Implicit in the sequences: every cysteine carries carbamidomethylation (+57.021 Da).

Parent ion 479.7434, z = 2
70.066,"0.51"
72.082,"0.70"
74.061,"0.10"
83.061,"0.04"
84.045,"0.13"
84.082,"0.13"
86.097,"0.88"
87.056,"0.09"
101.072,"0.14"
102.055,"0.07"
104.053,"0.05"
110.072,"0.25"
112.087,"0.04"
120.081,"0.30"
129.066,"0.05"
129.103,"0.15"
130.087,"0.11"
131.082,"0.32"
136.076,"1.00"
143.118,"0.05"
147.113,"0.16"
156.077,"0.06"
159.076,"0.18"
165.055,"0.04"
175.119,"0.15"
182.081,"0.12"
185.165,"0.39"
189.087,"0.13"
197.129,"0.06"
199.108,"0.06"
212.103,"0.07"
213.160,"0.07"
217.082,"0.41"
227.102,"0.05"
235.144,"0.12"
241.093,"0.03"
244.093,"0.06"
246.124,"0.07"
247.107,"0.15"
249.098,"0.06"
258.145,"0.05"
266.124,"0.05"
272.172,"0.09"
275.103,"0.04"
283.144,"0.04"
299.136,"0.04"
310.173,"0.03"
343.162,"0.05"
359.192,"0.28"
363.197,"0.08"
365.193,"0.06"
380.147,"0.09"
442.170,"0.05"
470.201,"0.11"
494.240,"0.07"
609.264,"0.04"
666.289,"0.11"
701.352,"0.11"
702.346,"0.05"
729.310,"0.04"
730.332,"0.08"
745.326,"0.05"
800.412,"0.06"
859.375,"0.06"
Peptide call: SAVDQVPDK 0.90
Formula: C40H67N11O16; Precursor mass error: -4.7 ppm; Intensity explained: 33%; Bond coverage: 4 of 8; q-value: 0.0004; Measured neutral mass: 957.472 Da
Peak assignments: 147.113 y1 | 359.192 y3 | 701.352 y6 | 800.412 y7 | 159.076 b2 | 258.145 b3 | 129.103 y1-H2O | 130.087 y1-NH3 | 131.082 a2 | 343.162 int(VDQ) | 70.066 P immonium | 72.082 V immonium | 84.045 Q-NH3 immonium | 84.082 K-NH3 immonium | 101.072 Q immonium

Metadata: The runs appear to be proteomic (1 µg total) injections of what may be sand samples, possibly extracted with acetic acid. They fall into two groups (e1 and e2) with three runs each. Enzyme: trypsin. These are HCD spectra.